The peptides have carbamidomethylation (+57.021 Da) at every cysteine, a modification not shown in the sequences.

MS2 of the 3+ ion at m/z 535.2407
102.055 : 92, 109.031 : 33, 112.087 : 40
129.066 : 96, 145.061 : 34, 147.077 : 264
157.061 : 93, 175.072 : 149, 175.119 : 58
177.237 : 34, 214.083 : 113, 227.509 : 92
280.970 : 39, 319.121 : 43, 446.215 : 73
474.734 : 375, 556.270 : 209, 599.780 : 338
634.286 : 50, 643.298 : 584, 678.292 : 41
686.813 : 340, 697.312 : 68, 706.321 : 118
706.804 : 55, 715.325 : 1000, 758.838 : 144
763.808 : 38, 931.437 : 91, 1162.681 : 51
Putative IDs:
1. SSGSSSYGSGGRQSGSR (prob. 99%)
PTMs: none
Elemental formula: C60H98N24O28
Explained intensity: 87%
Cleavages seen: 8 of 16
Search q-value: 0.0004
Protein match: Keratin, type II cytoskeletal 2 epidermal (KRT2, P35908)
Position in protein: 533-549
Species: Homo sapiens
Neutral mass: 1602.700 Da
Peptide ends: one end was not made by the enzyme
Order not fixed by the main ion series: G8-S16
Annotated peaks: y1 at 175.119; y10++ at 474.734; y11++ at 556.270; y12++ at 599.780; y13++ at 643.298; y14++ at 686.813; y15++ at 715.325; y16++ at 758.838; b2 at 175.072; b4 at 319.121; y10-NH3 at 931.437; y13-H2O++ at 634.286; y14-NH3++ at 678.292; y15-H2O++ at 706.321; y15-NH3++ at 706.804; b2-H2O at 157.061; b3-H2O at 214.083; a2 at 147.077; internal-SG at 145.061; immonium R-NH3 at 112.087

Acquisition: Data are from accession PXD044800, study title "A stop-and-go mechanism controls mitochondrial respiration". Origin (species): Saccharomyces cerevisiae. Conditions of this sample: material: mitochondria. Proteolysis was carried out with trypsin. MS/MS acquired on Orbitrap Exploris 480.